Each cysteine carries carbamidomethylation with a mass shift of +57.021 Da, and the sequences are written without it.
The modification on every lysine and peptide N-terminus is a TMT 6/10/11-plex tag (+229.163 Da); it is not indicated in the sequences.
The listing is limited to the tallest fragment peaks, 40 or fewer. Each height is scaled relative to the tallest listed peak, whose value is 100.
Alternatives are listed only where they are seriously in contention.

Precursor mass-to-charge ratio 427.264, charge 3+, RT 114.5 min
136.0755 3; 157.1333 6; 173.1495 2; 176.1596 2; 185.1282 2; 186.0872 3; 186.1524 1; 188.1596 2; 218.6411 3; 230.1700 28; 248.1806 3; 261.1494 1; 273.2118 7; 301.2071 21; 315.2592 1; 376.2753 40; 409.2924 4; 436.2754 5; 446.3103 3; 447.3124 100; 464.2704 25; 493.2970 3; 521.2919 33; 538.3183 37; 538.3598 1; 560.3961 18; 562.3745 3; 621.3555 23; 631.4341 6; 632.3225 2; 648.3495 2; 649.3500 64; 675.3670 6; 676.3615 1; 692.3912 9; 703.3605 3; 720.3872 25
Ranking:
1. AYGQALAK [confident, 99%]
Elemental formula: C53[13C]8H100N12[15N]2O15 | Calculated mass: 1278.7702 Da | Explained intensity: 85% | Bond coverage: 7 of 7 | Protein: Transketolase (TKT, P29401) | Protein positions: 320-327 | Taxon: Homo sapiens | Precursor neutral mass: 1278.770 Da
Matched peaks: 447.3124 y2+; 649.3500 b4+; 376.2753 y1+; 521.2919 b3+; 230.1700 intact tag; 464.2704 b2+; 720.3872 b5+; 621.3555 a4+; 301.2071 b1+; 560.3961 y3+; 692.3912 a5+; 273.2118 a1+; 631.4341 y4+; 157.1333 int(AL-CO); 436.2754 a2+; 703.3605 b5-NH3+; 136.0755 imm Y; 186.0872 int(GQ); 493.2970 a3+; 185.1282 int(AL); 632.3225 b4-NH3+

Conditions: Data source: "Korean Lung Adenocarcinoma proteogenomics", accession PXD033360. The biological material was derived from Homo sapiens. The sample: material: lung tissue; clinical group: never-smoker lung adenocarcinoma without EGFR or ALK alteration; extract: tryptic peptides, high-pH reversed-phase fraction, global proteome; fraction: 11. Proteolytic enzyme: trypsin. Peptides were fragmented with HCD and the spectra were recorded on Q Exactive.